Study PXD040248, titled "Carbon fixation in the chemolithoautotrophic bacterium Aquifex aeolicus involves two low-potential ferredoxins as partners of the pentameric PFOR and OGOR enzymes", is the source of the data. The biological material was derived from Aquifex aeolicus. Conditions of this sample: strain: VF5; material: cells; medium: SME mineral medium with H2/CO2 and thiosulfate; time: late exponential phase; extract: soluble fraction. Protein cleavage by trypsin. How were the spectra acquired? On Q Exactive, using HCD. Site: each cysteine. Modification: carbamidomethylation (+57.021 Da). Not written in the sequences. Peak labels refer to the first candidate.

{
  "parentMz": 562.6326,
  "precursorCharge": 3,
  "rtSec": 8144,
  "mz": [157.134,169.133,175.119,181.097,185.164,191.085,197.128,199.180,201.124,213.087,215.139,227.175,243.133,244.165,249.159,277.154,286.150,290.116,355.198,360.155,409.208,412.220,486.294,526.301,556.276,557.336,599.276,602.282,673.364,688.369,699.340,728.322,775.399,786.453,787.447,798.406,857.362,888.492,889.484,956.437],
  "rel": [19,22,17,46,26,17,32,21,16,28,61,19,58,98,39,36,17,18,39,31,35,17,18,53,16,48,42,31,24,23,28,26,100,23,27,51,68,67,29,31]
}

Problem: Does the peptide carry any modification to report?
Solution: No reportable modification.

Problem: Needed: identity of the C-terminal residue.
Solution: Lysine (K)

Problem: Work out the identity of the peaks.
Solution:
  244.17 y2
  486.29 y4
  557.34 y5
  688.37 y6
  775.40 y7
  888.49 y8
  243.13 b2
  602.28 b5
  699.34 b6
  798.41 b7
  355.20 y3-H2O
  215.14 a2
  169.13 int(PV-CO)
  197.13 int(PV)
  201.12 int(IS)
  213.09 int(PD)
  290.12 int(SMA)
  360.16 int(FPD)
  409.21 int(PDPV)

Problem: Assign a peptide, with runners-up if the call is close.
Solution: LEFPDPVISMAIEPK
Confidence in the match: 99%
Alternatives: none in contention

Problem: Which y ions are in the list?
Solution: y2, y4, y5, y6, y7 and y8.

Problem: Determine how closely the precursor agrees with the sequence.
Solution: With a calculated m/z of 562.6321, the error comes to +0.8 ppm.